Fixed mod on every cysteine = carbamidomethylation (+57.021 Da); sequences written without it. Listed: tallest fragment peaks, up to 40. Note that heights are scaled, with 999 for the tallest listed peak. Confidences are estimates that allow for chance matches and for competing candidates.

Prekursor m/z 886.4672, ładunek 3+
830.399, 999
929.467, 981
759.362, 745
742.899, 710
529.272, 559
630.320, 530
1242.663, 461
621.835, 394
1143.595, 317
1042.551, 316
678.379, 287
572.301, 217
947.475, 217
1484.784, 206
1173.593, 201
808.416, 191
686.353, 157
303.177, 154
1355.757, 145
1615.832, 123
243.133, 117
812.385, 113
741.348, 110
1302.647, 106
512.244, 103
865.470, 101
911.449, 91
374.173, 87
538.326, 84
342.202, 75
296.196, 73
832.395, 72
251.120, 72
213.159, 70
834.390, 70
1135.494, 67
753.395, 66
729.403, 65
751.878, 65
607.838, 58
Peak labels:
y2 303.177
y4 529.272
y5 630.320
y6 759.362
y7 830.399
y8 929.467
y9 1042.551
y10 1173.593
b7 834.390
b8 947.475
b10 1143.595
b10^2+ 572.301
b11 1242.663
b11^2+ 621.835
b12 1355.757
b12^2+ 678.379
b13 1484.784
b13^2+ 742.899
b14 1615.832
b14^2+ 808.416
y4-NH3 512.244
y6-H2O 741.348
y7-H2O 812.385
y8-H2O 911.449
a2 251.120
int. VI 213.159
int. IE 243.133
int. PVV 296.196
int. VIE 342.202
int. IEM 374.173
int. PVVIE 538.326
Peptide: MFNAVDRLPVVIEMIVAETPEQR (0.99)
Modified residues: none
Chemical formula: C117H193N31O35S2
Precursor error: +3.0 ppm
Backbone bonds with an ion: 13 of 22
Protein match: Pyruvate, phosphate dikinase (ppdK, A0A9E4P7Z8)
Location: 568-590
Precursor neutral mass: 2656.380 Da
Order taken from the database: M1-R7, P9-V10, P20-E21, Q22-R23

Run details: Sample details: organism: Loripes orbiculatus with symbionts (Candidatus Thiodiazotropha taylori, Shewanella sp.); material: gill tissue; setting: intertidal seagrass sediment. Proteolytic enzyme: trypsin. MS/MS on Q Exactive HF, fragmentation by HCD.